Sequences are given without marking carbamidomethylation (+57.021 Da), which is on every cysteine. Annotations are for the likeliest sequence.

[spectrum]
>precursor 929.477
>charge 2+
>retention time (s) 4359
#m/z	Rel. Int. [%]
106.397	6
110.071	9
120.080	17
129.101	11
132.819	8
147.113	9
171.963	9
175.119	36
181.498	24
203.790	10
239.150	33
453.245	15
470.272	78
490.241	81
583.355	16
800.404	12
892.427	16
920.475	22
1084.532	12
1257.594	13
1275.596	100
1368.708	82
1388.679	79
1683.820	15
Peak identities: 175.119 = y1+ | 490.241 = y3+ | 1275.596 = y11+ | 1388.679 = y12+ | 470.272 = b4+ | 583.355 = b5+ | 1368.708 = b13+ | 1683.820 = b15+ | 1257.594 = y11-H2O+ | 239.150 = b2-NH3+ | 453.245 = b4-NH3+ | 920.475 = precursor-H2O++
Leading candidate: VRVDLPSSISQADWER
Conf.: 90%
Mods: none
Formula: C80H128N24O27
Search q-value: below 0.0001
Neutral mass: 1856.939 Da
Order not shown by the fragments: V1-D4, P6-D13, W14-E15

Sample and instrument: The sample under study is from Toxoplasma gondii ME49. The protease used was trypsin. Instrument for these spectra: Orbitrap Eclipse.